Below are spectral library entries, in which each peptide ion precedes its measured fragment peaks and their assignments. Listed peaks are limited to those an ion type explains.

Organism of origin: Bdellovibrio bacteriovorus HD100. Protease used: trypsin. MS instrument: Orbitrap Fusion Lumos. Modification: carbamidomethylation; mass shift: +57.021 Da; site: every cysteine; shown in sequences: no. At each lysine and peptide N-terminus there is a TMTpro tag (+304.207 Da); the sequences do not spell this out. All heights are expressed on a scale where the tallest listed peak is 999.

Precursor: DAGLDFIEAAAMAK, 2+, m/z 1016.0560
305.21; 159 <whole tag>
420.24; 512 <b1>
451.32; 511 <y1>
491.28; 154 <b2>
522.36; 628 <y2>
548.30; 238 <b3>
633.39; 67 <a4>
653.40; 438 <y3>
661.38; 288 <b4>
724.43; 383 <y4>
776.41; 999 <b5>
795.47; 319 <y5>
866.51; 300 <y6>
895.48; 67 <a6>
923.48; 557 <b6>
995.55; 437 <y7>
1007.05; 165 <precursor-18^2+>
1008.57; 88 <a7>
1036.56; 478 <b7>
1108.63; 125 <y8>
1165.60; 478 <b8>
1236.64; 350 <b9>
1255.70; 256 <y9>
1307.68; 454 <b10>
1370.72; 98 <y10>
1378.72; 378 <b11>
1509.76; 219 <b12>
1540.83; 96 <y12>
1580.79; 156 <b13>
1611.87; 155 <y13>
Confidence: 99%

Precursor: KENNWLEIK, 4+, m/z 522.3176
159.09; 283 <immonium W>
305.21; 76 <whole tag>
369.26; 88 <b1^2+>
433.78; 109 <b2^2+>
451.32; 576 <y1>
490.80; 156 <b3^2+>
547.83; 999 <b4^2+>
564.40; 198 <y2>
640.87; 238 <b5^2+>
675.43; 48 <y3-18>
693.44; 278 <y3>
697.41; 93 <b6^2+>
761.93; 58 <b7^2+>
806.53; 41 <y4>
Confidence: 99%

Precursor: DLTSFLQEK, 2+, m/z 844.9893
305.22; 297 <whole tag>
420.24; 485 <b1>
451.32; 999 <y1>
533.33; 241 <b2>
580.36; 343 <y2>
634.38; 333 <b3>
691.40; 154 <y3-17>
708.42; 691 <y3>
721.40; 260 <b4>
821.51; 344 <y4>
835.98; 250 <precursor-18^2+>
840.48; 246 <a5>
850.46; 222 <b5-18>
868.48; 389 <b5>
968.58; 253 <y5>
981.56; 392 <b6>
1055.61; 162 <y6>
1109.61; 388 <b7>
1156.65; 232 <y7>
1238.65; 225 <b8>
1269.74; 169 <y8>
Confidence: 99%

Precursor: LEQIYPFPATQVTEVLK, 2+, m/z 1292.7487
230.11; 45 <internal-TQ>
305.21; 150 <whole tag>
390.31; 110 <a1>
398.20; 52 <internal-PATQ>
418.30; 392 <b1>
451.32; 502 <y1>
497.27; 52 <internal-PATQV>
547.34; 365 <b2>
564.40; 384 <y2>
642.33; 51 <internal-PFPATQ>
647.40; 128 <a3>
663.47; 308 <y3>
675.40; 923 <b3>
760.49; 221 <a4>
788.48; 999 <b4>
792.52; 172 <y4>
893.56; 260 <y5>
923.55; 169 <a5>
951.54; 969 <b5>
992.63; 94 <y6>
1167.68; 111 <a7>
1195.66; 242 <b7>
1221.74; 65 <y8>
1372.81; 48 <y10-17>
1389.83; 327 <y10>
1633.95; 244 <y12>
1634.95; 416 <y12 isotope>
1797.02; 81 <y13>
Confidence: 99%

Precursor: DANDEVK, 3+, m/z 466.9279
305.21; 407 <whole tag>
420.24; 376 <b1>
451.32; 999 <y1>
491.28; 197 <b2>
550.39; 266 <y2>
605.32; 288 <b3>
720.35; 461 <b4>
849.39; 180 <b5>
Confidence: 99%